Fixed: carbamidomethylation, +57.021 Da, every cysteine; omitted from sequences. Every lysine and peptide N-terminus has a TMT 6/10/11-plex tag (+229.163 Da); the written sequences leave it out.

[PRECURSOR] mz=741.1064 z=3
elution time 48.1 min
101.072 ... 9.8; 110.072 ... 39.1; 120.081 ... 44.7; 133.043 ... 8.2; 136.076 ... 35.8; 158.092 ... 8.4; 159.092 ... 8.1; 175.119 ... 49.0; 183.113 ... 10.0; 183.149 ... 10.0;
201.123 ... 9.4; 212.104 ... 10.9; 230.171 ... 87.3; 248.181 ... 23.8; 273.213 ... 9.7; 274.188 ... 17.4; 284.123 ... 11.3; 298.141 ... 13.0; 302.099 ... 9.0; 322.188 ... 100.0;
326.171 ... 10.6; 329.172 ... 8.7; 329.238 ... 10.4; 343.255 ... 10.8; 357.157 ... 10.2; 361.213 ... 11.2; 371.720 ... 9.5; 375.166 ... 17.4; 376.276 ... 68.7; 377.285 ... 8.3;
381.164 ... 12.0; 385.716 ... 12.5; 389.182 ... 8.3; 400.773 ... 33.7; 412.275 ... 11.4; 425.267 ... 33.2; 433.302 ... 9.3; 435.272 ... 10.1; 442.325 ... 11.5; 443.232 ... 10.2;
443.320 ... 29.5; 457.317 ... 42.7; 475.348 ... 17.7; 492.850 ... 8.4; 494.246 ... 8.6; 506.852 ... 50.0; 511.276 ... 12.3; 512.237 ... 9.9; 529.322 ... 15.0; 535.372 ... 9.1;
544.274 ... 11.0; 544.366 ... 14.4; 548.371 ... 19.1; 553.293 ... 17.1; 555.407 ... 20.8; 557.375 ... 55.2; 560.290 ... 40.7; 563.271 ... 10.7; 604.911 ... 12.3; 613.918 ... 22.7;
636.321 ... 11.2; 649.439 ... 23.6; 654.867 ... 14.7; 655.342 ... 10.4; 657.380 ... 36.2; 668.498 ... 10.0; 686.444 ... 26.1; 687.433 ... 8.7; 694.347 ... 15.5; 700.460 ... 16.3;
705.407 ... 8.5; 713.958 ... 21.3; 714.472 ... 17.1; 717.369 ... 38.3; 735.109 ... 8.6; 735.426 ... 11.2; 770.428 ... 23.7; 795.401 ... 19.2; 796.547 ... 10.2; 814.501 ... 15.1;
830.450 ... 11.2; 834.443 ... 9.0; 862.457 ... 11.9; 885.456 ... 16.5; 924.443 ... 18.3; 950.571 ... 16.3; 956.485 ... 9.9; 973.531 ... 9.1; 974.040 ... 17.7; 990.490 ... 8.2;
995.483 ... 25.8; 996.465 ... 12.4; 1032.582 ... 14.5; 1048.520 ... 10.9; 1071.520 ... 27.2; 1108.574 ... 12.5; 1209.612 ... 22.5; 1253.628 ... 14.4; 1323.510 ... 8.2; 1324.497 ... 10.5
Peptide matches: {"KVNIVTLAETGSLDFR": "high, 99%"}
Modified residues: only the fixed ones
Formula: C94[13C]8H171N23[15N]2O29
Calculated mass: 2220.2884 Da
Share of listed intensity explained: 37%
Protein match: Palmitoyltransferase (Zdhhc13, Q2TGJ6)
Neutral mass: 2220.297 Da
Stretches of unproven order: K1-N3, T10-D14
Assigned peaks:
322.188	y2
230.171	intact tag
557.375	b6++
506.852	b5++
175.119	y1
120.081	imm F
457.317	b4++
400.773	b3++
995.483	y9
649.439	b8++
613.918	b7++
1209.612	y11
713.958	b9++
795.401	y7
548.371	b6-H2O++
924.443	y8
950.571	b14++
1108.574	y10
604.911	b7-H2O++
735.426	precursor-NH3+++
735.109	precursor-H2O+++
158.092	y1-NH3

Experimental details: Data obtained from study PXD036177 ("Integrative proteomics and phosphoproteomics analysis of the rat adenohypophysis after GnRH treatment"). Source species: Rattus norvegicus. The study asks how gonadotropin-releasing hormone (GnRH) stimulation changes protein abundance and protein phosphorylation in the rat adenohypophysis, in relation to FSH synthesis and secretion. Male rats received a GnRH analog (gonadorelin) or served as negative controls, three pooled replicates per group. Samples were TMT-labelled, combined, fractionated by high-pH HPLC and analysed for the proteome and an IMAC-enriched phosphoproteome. Adenohypophysis lysed in 8 M urea, reduced, alkylated, trypsin digested, TMT labelled, high-pH reverse-phase fractionated, IMAC phosphopeptide enrichment; EASY-nLC 1200 nanoLC coupled to Q Exactive HF-X, DDA, MaxQuant. The sample: material: adenohypophysis; multiplexed conditions: negative control and GnRH (gonadorelin) treated. Proteolysis: trypsin. Which fragmentation method? HCD.